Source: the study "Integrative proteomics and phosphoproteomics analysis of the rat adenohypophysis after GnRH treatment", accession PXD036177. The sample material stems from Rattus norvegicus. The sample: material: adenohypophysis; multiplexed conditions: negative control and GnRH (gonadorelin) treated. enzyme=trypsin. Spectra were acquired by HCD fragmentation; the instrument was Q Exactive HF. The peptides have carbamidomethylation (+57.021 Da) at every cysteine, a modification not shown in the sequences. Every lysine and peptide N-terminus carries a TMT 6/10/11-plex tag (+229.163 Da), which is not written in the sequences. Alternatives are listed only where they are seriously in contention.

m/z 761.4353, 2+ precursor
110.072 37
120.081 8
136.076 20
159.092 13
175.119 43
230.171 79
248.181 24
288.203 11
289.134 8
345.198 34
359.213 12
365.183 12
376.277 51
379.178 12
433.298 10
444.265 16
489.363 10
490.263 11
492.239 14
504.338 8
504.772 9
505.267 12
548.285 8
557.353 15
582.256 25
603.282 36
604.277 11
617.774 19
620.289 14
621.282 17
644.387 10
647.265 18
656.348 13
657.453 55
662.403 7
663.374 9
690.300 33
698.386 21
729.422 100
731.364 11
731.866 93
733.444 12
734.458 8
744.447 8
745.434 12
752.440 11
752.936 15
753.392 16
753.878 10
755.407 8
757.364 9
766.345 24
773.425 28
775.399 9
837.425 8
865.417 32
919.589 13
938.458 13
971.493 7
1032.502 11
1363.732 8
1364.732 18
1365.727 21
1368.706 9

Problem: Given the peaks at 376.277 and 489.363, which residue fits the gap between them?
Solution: Peak-to-peak difference 113.086; matches leucine or isoleucine (L/I), residue mass 113.084.

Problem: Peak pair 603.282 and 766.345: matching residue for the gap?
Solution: A gap of 163.063 fits tyrosine (Y), residue mass 163.063.

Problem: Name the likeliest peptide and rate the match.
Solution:
- EEDYVPALK	0.99

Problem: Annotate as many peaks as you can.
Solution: tag ion (230.171), y4 (657.453), y1 (376.277), b3 (603.282), b5 (865.417), b4 (766.345), imm. Y (136.076), precursor-18(2+) M+1 (752.936), y6 (919.589), b1 (359.213), precursor-18(2+) (752.440), y2 (489.363), a5 (837.425)